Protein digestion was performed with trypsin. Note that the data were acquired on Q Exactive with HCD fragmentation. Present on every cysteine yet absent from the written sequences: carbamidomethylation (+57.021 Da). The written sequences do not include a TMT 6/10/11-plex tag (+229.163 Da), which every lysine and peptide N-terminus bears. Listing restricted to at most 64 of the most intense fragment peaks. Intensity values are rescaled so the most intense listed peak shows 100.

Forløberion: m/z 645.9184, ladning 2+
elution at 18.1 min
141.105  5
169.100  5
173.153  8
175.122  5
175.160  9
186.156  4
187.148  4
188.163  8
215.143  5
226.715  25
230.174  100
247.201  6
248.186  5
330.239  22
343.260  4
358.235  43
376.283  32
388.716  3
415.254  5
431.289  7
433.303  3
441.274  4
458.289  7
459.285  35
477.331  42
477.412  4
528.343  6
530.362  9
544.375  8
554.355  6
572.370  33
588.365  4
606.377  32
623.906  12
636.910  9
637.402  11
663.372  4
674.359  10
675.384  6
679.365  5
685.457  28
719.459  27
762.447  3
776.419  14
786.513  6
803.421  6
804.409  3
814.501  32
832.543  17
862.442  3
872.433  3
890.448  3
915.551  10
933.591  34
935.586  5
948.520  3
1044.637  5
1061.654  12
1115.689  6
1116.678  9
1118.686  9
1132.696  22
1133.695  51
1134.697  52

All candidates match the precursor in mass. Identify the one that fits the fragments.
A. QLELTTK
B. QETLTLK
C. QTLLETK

Result: C, QTLLETK. Count the b and y ions that match: 6 for A, 4 for B and 12 for C.

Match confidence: almost certain, 99%
Explained peaks: int TL-CO (187.148) | int TL (215.143) | whole tag (230.174) | a_1 (330.239) | b_1 (358.235) | y_1 (376.283) | a_2 (431.289) | b_2-H2O (441.274) | b_2 (459.285) | y_2 (477.331) | a_3 (544.375) | b_3-H2O (554.355) | b_3 (572.370) | y_3-H2O (588.365) | y_3 (606.377) | precursor-H2O++ (636.910) | precursor-NH3++ (637.402) | b_4 (685.457) | y_4 (719.459) | a_5 (786.513) | b_5 (814.501) | y_5 (832.543) | b_6 (915.551) | y_6 (933.591)